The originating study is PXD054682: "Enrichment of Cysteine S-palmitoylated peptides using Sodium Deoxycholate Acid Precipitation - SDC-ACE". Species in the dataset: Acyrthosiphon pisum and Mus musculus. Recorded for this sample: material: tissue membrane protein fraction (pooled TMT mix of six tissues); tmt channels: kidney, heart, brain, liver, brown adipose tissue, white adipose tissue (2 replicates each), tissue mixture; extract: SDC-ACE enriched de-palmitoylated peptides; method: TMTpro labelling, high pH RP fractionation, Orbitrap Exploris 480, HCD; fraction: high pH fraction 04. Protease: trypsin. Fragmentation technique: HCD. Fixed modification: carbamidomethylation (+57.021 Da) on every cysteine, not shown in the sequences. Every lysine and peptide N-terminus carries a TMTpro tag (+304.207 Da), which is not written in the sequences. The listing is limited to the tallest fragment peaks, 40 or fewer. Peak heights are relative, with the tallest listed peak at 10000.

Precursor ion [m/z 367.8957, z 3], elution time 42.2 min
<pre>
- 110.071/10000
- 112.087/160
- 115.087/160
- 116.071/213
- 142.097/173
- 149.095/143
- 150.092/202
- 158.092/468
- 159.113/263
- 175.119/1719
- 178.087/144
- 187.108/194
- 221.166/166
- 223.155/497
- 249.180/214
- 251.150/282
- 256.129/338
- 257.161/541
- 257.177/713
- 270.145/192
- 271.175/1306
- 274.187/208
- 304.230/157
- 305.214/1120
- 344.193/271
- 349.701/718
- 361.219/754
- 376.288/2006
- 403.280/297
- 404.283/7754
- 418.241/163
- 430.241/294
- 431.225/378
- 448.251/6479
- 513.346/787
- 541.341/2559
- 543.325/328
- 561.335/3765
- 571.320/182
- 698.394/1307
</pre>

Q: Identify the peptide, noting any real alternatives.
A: VHISSVR (prob. 99%)

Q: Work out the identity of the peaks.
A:
110.071 H immonium
112.087 R-NH3 immonium
158.092 y1-NH3+
159.113 internal-SV-CO
175.119 y1+
187.108 internal-SV
223.155 internal-HI-CO
251.150 internal-HI
257.161 y2-NH3+
271.175 b2++
274.187 y2+
305.214 cleaved tag
344.193 y3-NH3+
349.701 y6++
361.219 y3+
376.288 a1+
404.283 b1+
430.241 y4-H2O+
431.225 y4-NH3+
448.251 y4+
513.346 a2+
541.341 b2+
543.325 y5-H2O+
561.335 y5+
698.394 y6+

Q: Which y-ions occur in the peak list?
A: y1, y2, y3, y4, y5 and y6.

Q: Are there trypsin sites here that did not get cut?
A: Missed sites: 0.

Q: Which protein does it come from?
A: Neurofilament light polypeptide (Nefl, P08551, Mus musculus), residues 24 to 30.

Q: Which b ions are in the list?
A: b1 and b2.